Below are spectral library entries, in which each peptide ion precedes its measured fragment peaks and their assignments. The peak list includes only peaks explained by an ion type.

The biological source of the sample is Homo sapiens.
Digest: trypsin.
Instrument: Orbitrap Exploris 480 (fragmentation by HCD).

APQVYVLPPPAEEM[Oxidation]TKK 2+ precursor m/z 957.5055
101.071: 118 (imm. Q)
141.102: 29 (a2)
169.097: 21 (b2)
200.139: 13 (int(QV-CO))
226.119: 145 (int(PQ))
228.134: 15 (int(QV))
263.139: 23 (int(VY))
279.145: 19 (b3-H2O)
297.156: 114 (b3)
325.187: 196 (int(PQV))
362.207: 20 (int(VYV))
368.229: 69 (a4)
376.223: 14 (int(YVL))
391.197: 16 (int(QVY))
396.224: 188 (b4)
488.250: 101 (int(PQVY))
490.266: 15 (int(QVYV))
523.291: 10 (y4)
531.292: 89 (a5)
542.257: 17 (b5-NH3)
559.285: 177 (b5)
572.288: 23 (y10^2)
587.318: 89 (int(PQVYV))
621.289: 15 (int(PPPAEE))
630.361: 83 (a6)
641.330: 22 (b6-NH3)
652.331: 20 (y5)
658.356: 272 (b6)
700.402: 67 (int(PQVYVL))
743.444: 72 (a7)
754.417: 13 (b7-NH3)
771.440: 161 (b7)
885.470: 30 (y8-CH4SO)
949.467: 45 (y8)
982.522: 60 (y9-CH4SO)
1046.519: 118 (y9)
1079.573: 452 (y10-CH4SO)
1125.558: 46 (y10-H2O)
1143.571: 999 (y10)
1192.657: 87 (y11-CH4SO)
1238.647: 10 (y11-H2O)
1256.655: 183 (y11)
1291.726: 36 (y12-CH4SO)
1355.725: 83 (y12)
1454.787: 43 (y13-CH4SO)
1518.788: 74 (y13)
1617.854: 14 (y14)
Certainty: almost certain, 99%

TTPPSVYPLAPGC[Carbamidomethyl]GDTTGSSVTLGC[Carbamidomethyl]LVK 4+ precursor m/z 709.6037
129.103: 52 (y1-H2O)
130.086: 313 (y1-NH3)
133.043: 80 (imm. C(cam))
136.076: 170 (imm. Y)
147.113: 232 (y1)
155.082: 38 (int(PG))
159.077: 37 (int(TG))
159.113: 49 (int(SV-CO))
175.108: 254 (a2)
183.149: 87 (int(PL-CO))
185.092: 48 (b2-H2O)
187.108: 42 (int(SV))
187.144: 75 (int(TL-CO))
203.103: 280 (b2)
211.144: 90 (int(PL))
215.139: 44 (int(TL))
218.060: 66 (int(GC[Carbamidomethyl]))
246.181: 118 (y2)
282.145: 83 (b3-H2O)
282.181: 116 (int(PLA))
315.112: 74 (int(PGC[Carbamidomethyl]))
331.144: 99 (int(LGC[Carbamidomethyl]))
359.265: 49 (y3)
372.134: 53 (int(PGC[Carbamidomethyl]G))
381.213: 162 (int(PPSV))
430.211: 43 (int(GC[Carbamidomethyl]LV))
436.257: 48 (y8-H2O^2)
487.161: 270 (int(PGC[Carbamidomethyl]GD))
519.296: 85 (y4)
544.276: 525 (int(PPSVY))
565.298: 65 (b6-H2O)
576.317: 723 (y5)
583.308: 113 (b6)
588.208: 82 (int(PGC[Carbamidomethyl]GDT))
641.331: 35 (int(PPSVYP))
689.401: 373 (y6)
728.364: 137 (b7-H2O)
746.371: 280 (b7)
790.449: 999 (y7)
843.424: 38 (b8)
889.517: 207 (y8)
895.924: 91 (y18-H2O^2)
896.426: 111 (y18-H2O^2 13C)
904.929: 387 (y18^2)
940.454: 62 (y19^2)
956.508: 51 (b9)
976.553: 137 (y9)
1009.539: 70 (b10-H2O)
1027.554: 117 (b10)
1063.576: 85 (y10)
1120.606: 185 (y11)
1221.653: 90 (y12)
Certainty: almost certain, 99%

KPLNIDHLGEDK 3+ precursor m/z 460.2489
101.107: 96 (a1)
102.055: 40 (imm. E)
110.071: 509 (imm. H)
129.102: 999 (y1-H2O)
130.086: 331 (y1-NH3)
147.113: 377 (y1)
183.149: 504 (int(PL-CO))
200.140: 56 (int(LN-CO))
211.144: 184 (int(PL))
226.155: 34 (b2)
228.135: 78 (int(LN))
244.128: 31 (y2-H2O)
245.114: 35 (y2-NH3)
251.150: 43 (int(HL))
262.140: 294 (y2)
325.187: 148 (int(PLN))
343.162: 53 (int(NID))
349.677: 72 (y6^2)
366.177: 41 (int(IDH))
401.217: 45 (b7-NH3^2)
409.730: 93 (b7^2)
436.256: 53 (b4-NH3)
448.204: 343 (y4)
454.574: 112 (precursor-NH3^3)
463.728: 37 (y8^2)
480.218: 38 (int(NIDH))
494.785: 47 (b9^2)
520.755: 117 (y9^2)
553.299: 72 (int(PLNID))
561.288: 187 (y5)
577.297: 141 (y10^2)
608.304: 53 (b11-NH3^2)
616.820: 32 (b11^2)
625.823: 291 (y11^2)
664.370: 92 (b6-NH3)
681.395: 173 (b6)
690.361: 78 (int(PLNIDH))
698.346: 191 (y6)
801.433: 46 (b7-NH3)
813.372: 146 (y7)
818.456: 65 (b7)
926.457: 118 (y8)
1022.491: 42 (y9-H2O)
1040.499: 311 (y9)
1153.585: 78 (y10)
Certainty: almost certain, 99%